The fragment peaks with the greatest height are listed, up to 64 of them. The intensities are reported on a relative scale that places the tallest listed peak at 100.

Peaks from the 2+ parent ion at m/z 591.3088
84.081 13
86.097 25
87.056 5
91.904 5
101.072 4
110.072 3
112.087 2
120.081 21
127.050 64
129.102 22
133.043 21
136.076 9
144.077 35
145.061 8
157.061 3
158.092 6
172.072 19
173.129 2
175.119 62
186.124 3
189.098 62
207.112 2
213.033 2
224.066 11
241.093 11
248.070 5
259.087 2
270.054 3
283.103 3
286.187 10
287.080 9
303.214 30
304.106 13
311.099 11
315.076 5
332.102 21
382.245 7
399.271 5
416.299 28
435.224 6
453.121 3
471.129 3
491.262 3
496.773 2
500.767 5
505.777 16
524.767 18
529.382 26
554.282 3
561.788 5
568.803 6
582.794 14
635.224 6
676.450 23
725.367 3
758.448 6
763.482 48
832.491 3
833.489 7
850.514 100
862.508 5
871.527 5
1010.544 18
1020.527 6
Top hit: (+57.02)-NC(+57.02)SSFLIKR
Chance of being right: 90%
Not ruled out: nothing close
Modifications: carbamidomethylation on the N-terminus and carbamidomethylation on C2
Precursor error: +0.7 ppm
Intensity explained: 66%
Cleavages seen: 8 of 8
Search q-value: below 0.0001
From protein: Large ribosomal subunit protein eL28 (RPL28, P46779)
Location: 12-20
Measured neutral mass: 1180.603 Da
Order taken from the database: none
Identified fragments:
- imm K-NH3, 84.081
- imm L/I, 86.097
- imm N, 87.056
- imm R-NH3, 112.087
- imm F, 120.081
- imm C(cam), 133.043
- a1, 144.077
- y1-NH3, 158.092
- b1, 172.072
- y1, 175.119
- int(C(+57.02)S), 248.070
- y2-NH3, 286.187
- y2, 303.214
- a2, 304.106
- b2-NH3, 315.076
- b2, 332.102
- y6++, 382.245
- y3-NH3, 399.271
- y3, 416.299
- int(SSFL), 435.224
- y8-H2O++, 496.773
- y8++, 505.777
- y4, 529.382
- precursor-NH3++, 582.794
- b5-H2O, 635.224
- y5, 676.450
- y6, 763.482
- y7-NH3, 833.489
- y7, 850.514
- y8, 1010.544

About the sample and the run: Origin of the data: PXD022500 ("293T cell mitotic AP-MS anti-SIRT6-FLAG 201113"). Taxonomy: Homo sapiens. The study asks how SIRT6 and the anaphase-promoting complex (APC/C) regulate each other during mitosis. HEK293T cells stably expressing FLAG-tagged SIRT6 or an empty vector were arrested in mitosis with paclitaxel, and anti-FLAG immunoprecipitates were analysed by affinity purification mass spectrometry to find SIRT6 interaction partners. Experimental condition: strain: HEK293T; material: cells; treatment: paclitaxel (mitotic arrest); time: mitosis; medium: DMEM with 10% fetal bovine serum; extract: anti-FLAG immunoprecipitation, in-gel digest. The proteins were cleaved with trypsin. The measurements used Q Exactive HF as the mass spectrometer and HCD for fragmentation.